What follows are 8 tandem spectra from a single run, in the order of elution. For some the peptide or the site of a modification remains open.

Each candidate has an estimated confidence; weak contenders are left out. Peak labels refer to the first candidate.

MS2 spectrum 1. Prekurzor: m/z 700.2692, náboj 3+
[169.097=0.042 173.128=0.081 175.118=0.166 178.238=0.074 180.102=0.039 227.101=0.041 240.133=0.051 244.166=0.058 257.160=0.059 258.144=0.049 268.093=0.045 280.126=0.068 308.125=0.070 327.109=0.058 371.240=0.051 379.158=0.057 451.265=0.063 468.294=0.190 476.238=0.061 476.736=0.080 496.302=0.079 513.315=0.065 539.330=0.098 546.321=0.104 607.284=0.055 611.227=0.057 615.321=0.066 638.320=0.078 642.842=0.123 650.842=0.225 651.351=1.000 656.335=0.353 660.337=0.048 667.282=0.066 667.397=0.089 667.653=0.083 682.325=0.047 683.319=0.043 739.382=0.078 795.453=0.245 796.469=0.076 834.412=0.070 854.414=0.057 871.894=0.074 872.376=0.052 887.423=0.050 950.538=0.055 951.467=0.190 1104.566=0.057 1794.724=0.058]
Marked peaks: y1 +R at 175.118, y4 +AHI at 496.302, y6 +NE at 739.382, y7 +D at 854.414, y8 +P at 951.467, y8^2+ at 476.238, y14^2+ at 872.376
Call: STS(ph)PC(cam)QT(ph)PEPDNEAHIR
How sure: 0.50
Other contenders: S(ph)TSPC(cam)QT(ph)PEPDNEAHIR 0.15; ST(ph)SPC(cam)QT(ph)PEPDNEAHIR 0.10; S(ph)TS(ph)PC(cam)QTPEPDNEAHIR 0.05; another sequence or form 0.20
Protein's organism: Mus musculus; Observed mass: 2097.786 Da

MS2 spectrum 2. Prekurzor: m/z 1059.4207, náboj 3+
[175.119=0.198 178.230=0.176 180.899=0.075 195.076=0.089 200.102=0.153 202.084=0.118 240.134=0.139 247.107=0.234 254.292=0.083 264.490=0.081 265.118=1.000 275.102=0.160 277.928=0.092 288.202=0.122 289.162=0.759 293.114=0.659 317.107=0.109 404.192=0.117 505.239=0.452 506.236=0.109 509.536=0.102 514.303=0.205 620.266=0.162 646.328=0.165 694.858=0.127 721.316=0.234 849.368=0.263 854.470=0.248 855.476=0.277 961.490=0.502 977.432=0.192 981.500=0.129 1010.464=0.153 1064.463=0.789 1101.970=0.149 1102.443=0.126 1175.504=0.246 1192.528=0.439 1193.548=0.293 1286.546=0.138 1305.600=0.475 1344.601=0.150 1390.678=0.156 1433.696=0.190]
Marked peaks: y1 +R at 175.119, y3 +GG at 289.162, y4 +D at 404.192, y5 +T at 505.239, y6 +D at 620.266, y7 +T at 721.316, y8 +Q at 849.368, y9 +Q at 977.432, y10 +S at 1064.463, y11 +Q at 1192.528, y12 +L at 1305.600, y13 +K at 1433.696, b2 +EY at 293.114, y11-NH3 at 1175.504, b2-H2O at 275.102, a2 at 265.118
Call: EYVS(ph)NDATQS(ph)DDEEKLQSQQTDTDGGR
How sure: 0.35
Other contenders: EYVSNDAT(ph)QS(ph)DDEEKLQSQQTDTDGGR 0.25; EYVS(ph)NDAT(ph)QSDDEEKLQSQQTDTDGGR 0.25
Protein's organism: Mus musculus; Observed mass: 3175.240 Da

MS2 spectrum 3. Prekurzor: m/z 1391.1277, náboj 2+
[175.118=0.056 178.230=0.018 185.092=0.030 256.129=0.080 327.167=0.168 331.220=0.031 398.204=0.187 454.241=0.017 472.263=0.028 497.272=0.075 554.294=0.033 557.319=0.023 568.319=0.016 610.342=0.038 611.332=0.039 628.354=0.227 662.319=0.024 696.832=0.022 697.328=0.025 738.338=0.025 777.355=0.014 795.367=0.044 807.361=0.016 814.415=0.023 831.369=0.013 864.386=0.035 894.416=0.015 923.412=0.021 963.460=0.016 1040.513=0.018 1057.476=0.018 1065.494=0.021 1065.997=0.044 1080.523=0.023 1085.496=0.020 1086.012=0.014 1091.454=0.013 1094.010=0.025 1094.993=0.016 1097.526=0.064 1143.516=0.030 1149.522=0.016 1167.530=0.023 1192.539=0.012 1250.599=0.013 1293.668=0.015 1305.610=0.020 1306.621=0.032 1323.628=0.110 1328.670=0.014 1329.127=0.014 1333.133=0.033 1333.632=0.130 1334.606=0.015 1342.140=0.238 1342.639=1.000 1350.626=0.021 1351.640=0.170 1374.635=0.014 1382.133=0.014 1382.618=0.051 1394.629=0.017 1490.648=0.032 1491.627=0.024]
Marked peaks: y1 +R at 175.118, y2 +R at 331.220, y4 +PE at 557.319, y5 +A at 628.354, y7 +AD at 814.415, y9 +PE at 1040.513, y10 +G at 1097.526, y12 +PE at 1323.628, y24^2+ at 1192.539, y28^2+ at 1334.606, b2 +(ac)-AA at 185.092, b3 +A at 256.129, b4 +A at 327.167, b5 +A at 398.204, b6 +V at 497.272, b7 +G at 554.294, y5-H2O at 610.342, y5-NH3 at 611.332, y12-H2O at 1305.610, y22-H3PO4^2+ at 1065.494, y23-H3PO4^2+ at 1094.010, prec-H3PO4^2+ at 1342.140, prec-H2O^2+ at 1382.133, prec-NH3^2+ at 1382.618, int APER at 454.241, y22-H3PO4^2+ iso1 at 1065.997, y12-H2O iso1 at 1306.621
Call: (ac)-AAAAAVGPGLGSGPGDS(ph)PEGPEADAPERR
How sure: 0.99
Protein's organism: Mus musculus; Observed mass: 2780.241 Da

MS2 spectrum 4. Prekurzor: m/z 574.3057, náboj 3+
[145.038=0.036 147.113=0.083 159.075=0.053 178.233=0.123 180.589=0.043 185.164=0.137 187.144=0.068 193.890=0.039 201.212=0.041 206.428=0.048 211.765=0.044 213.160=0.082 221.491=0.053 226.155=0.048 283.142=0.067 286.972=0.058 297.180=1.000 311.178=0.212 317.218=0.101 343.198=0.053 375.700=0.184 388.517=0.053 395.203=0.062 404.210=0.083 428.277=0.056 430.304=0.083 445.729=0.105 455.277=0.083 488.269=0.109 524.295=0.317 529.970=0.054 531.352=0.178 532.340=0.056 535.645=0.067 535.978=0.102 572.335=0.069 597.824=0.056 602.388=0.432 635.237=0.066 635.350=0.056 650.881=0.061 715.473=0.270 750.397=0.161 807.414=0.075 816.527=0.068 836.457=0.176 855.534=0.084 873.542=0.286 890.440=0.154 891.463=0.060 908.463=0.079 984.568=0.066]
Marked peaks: y1 +K at 147.113, y3 +GL at 317.218, y4 +L at 430.304, y5 +T at 531.352, y6 +A at 602.388, y7 +L at 715.473, y8 +T at 816.527, y9 +G at 873.542, b4 at 455.277, y9-H2O at 855.534, y10-H2O at 984.568, b5-H3PO4 at 524.295, b6-H3PO4^2+ at 311.178, b7-H3PO4 at 750.397, b7-H3PO4^2+ at 375.700, b8-H3PO4 at 807.414, b8-H3PO4^2+ at 404.210, b9-H3PO4 at 908.463, int GT at 159.075, int GTLA at 343.198
Call: RNLAS(ph)PEGTLATLGLK
How sure: 0.99
Protein's organism: Mus musculus; Observed mass: 1719.895 Da

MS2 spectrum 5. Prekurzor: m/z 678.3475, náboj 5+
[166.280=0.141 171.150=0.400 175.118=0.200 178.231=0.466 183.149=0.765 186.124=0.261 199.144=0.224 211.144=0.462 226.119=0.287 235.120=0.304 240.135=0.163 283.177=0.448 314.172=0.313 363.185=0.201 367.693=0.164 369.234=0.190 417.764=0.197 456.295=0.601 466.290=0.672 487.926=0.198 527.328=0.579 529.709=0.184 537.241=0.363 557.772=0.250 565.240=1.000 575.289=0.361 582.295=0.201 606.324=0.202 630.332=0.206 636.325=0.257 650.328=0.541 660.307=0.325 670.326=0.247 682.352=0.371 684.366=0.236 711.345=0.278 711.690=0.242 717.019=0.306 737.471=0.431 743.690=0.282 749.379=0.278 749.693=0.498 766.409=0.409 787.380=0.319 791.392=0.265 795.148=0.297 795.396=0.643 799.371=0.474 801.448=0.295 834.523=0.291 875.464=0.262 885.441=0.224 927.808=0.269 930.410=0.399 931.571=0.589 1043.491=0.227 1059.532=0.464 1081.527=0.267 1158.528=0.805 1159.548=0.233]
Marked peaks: y1 +R at 175.118, y4 +PLA at 456.295, y5 +A at 527.328, y7 +PI at 737.471, y7^2+ at 369.234, y8 +P at 834.523, y8^2+ at 417.764, y9 +P at 931.571, y9^2+ at 466.290, b2 +LP at 211.144, y10-NH3 at 1081.527, a2 at 183.149, int PGK at 283.177
Call: LPPGKPGVGDVSRPFS(ph)PPIHSSS(ph)PPPIAPLAR
How sure: 0.15
Other contenders: LPPGKPGVGDVSRPFS(ph)PPIHS(ph)SSPPPIAPLAR 0.15; LPPGKPGVGDVS(ph)RPFS(ph)PPIHSSSPPPIAPLAR 0.10; another sequence or form 0.60
Observed mass: 3386.701 Da

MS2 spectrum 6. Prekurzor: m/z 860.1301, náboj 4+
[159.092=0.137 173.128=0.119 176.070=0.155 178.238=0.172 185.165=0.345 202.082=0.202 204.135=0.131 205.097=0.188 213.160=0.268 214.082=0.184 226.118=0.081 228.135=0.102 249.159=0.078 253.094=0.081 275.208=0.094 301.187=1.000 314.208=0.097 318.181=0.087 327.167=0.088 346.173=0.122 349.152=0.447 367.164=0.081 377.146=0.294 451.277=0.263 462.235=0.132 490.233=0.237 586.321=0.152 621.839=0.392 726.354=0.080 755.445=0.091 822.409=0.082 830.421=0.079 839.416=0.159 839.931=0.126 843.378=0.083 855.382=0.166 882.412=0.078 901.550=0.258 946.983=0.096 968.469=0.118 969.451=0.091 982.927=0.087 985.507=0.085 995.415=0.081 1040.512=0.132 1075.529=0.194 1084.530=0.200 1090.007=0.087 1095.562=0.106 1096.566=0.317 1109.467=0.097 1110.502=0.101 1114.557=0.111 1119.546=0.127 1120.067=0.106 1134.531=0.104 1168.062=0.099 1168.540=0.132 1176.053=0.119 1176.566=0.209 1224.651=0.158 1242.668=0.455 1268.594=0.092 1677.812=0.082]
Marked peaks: y2 +KK at 275.208, y7 at 901.550, y7^2+ at 451.277, y7^3+ at 301.187, y10 +PED at 1242.668, y10^2+ at 621.839, y10-H2O at 1224.651, y18-H3PO4^2+ at 1075.529, b3-H3PO4 at 214.082, b4-H3PO4 at 377.146, b5-H3PO4 at 490.233, W immonium at 159.092
Call: S(ph)GSYLNSSINSAWS(ph)EHSLDPEDIRDELKK
How sure: 0.20
Other contenders: SGS(ph)YLNSSINSAWS(ph)EHSLDPEDIRDELKK 0.20; SGS(ph)YLNSSINSAWSEHS(ph)LDPEDIRDELKK 0.10; S(ph)GSYLNSSINSAWSEHS(ph)LDPEDIRDELKK 0.10; another sequence or form 0.40
Observed mass: 3436.491 Da

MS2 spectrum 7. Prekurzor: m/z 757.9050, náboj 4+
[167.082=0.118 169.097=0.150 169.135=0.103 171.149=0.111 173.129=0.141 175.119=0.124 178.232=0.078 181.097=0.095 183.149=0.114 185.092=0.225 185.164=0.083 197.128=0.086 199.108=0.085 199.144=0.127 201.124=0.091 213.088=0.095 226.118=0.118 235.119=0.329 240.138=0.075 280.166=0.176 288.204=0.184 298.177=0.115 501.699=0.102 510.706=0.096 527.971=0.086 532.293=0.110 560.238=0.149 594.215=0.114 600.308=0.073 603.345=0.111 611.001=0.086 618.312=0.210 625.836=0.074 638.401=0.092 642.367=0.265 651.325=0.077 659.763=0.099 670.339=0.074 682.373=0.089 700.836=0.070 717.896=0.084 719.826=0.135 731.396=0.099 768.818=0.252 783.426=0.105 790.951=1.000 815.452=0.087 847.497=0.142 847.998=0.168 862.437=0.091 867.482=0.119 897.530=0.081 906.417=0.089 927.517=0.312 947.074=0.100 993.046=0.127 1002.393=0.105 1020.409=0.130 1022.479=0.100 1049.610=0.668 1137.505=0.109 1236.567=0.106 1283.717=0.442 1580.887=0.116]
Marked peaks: y6 at 638.401, y10 at 1049.610, y12 +PH at 1283.717, y12^2+ at 642.367, y15 +PSI at 1580.887, y15^2+ at 790.951, y16^2+ +I at 847.497, b10 at 1137.505, b11 +V at 1236.567, b24^3+ at 862.437, y2-NH3 at 201.124, b9-H2O at 1020.409, int IPS-H2O at 280.166, int IPS at 298.177, int PSIPH at 532.293, y16^2+ iso1 at 847.998
Call: QEINS(ph)PTSTVVVIPSIPHPSLNHGLLAK
How sure: 0.75
Other contenders: QEINSPTS(ph)TVVVIPSIPHPSLNHGLLAK 0.05; QEINSPT(ph)STVVVIPSIPHPSLNHGLLAK 0.05; another sequence or form 0.15
Protein's organism: Mus musculus; Observed mass: 3027.591 Da

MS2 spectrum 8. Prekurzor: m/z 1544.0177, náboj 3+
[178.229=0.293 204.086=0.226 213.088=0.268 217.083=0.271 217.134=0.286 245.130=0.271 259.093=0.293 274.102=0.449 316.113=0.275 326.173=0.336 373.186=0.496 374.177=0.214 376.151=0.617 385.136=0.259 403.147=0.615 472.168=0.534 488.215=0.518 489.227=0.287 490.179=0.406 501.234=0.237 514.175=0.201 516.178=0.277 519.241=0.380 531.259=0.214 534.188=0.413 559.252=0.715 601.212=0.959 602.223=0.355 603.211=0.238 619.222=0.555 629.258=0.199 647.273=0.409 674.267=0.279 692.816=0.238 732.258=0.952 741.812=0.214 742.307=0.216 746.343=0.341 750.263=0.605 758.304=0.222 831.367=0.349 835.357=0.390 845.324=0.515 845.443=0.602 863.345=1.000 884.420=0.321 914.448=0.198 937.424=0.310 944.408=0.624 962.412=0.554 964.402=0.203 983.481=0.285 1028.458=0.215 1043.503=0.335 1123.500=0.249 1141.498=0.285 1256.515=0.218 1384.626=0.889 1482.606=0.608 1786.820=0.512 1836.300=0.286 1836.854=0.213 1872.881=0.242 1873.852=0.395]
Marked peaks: y4 at 519.241, y7 +PTK at 845.443, y9 +ES(ph) at 1141.498, y10 +D at 1256.515, y12 +PE at 1482.606, y12^2+ at 741.812, b2 +SE at 217.083, b5 +SGE at 490.179, b6 +E at 619.222, b7 +M at 750.263, b8 +L at 863.345, b9 +V at 962.412, y4-H2O at 501.234, y8-H3PO4 at 914.448, y9-H3PO4 at 1043.503, y12-H3PO4 at 1384.626, y12-H3PO4^2+ at 692.816, y16-H3PO4 at 1872.881, b5-H2O at 472.168, b6-H2O at 601.212, b7-H2O at 732.258, b8-H2O at 845.324, b9-H2O at 944.408, a8 at 835.357, int PD at 213.088, int PF-CO at 217.134, int PF at 245.130, int EE at 259.093, int ESG at 274.102, int GEE at 316.113, int PVE at 326.173, int PFQ at 373.186, int EML at 374.177, int PDY at 376.151, int ESGE at 403.147, int PFQD at 488.215, int PFQDA at 559.252, y12^2+ iso1 at 742.307
Call: SESGEEMLVPFQDAPVEVEENTELPDYLPEDES(ph)PTKEQDK
How sure: 0.90
Protein's organism: Mus musculus; Observed mass: 4629.031 Da

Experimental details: The sample is from Mus musculus. Sample details: strain: C57; material: sensorimotor cortex homogenate; treatment: monomeric alpha-synuclein (control); time: 3 months post-injection; extract: phosphopeptide enrichment (PolyMAC). The proteins had been digested by trypsin. Setup: Orbitrap Fusion Lumos, HCD.